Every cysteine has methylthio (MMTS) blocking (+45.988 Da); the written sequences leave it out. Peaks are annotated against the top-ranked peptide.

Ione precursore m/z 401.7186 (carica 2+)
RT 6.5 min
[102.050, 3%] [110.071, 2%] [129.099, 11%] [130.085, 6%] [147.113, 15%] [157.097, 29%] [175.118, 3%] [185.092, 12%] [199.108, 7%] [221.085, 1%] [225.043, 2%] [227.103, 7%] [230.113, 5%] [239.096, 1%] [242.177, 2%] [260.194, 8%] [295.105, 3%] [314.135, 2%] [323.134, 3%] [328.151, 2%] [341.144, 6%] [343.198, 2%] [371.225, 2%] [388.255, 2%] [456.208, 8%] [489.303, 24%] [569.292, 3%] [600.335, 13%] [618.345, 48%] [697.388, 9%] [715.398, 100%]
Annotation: 147.113 -> y1 +K, 260.194 -> y2 +I, 388.255 -> y3 +Q, 489.303 -> y4 +T, 618.345 -> y5 +E, 715.398 -> y6 +P, 185.092 -> b2 +SP, 314.135 -> b3 +E, 130.085 -> y1-NH3, 371.225 -> y3-NH3, 600.335 -> y5-H2O, 697.388 -> y6-H2O, 157.097 -> a2, 199.108 -> int PE-CO, 227.103 -> int PE, 230.113 -> int TQ, 328.151 -> int PET, 343.198 -> int TQI, 456.208 -> int PETQ, 569.292 -> int PETQI
Rank 1: SPETQIK (secure, 99%)
Modified residues: none | Calculated mass: 801.4232 Da | Explained intensity: 89% | Neutral mass: 801.423 Da | Residues the ladder does not order: none

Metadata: The biological material was derived from Acipenser baerii. Proteins were digested with trypsin. MS instrument: Orbitrap Exploris 480.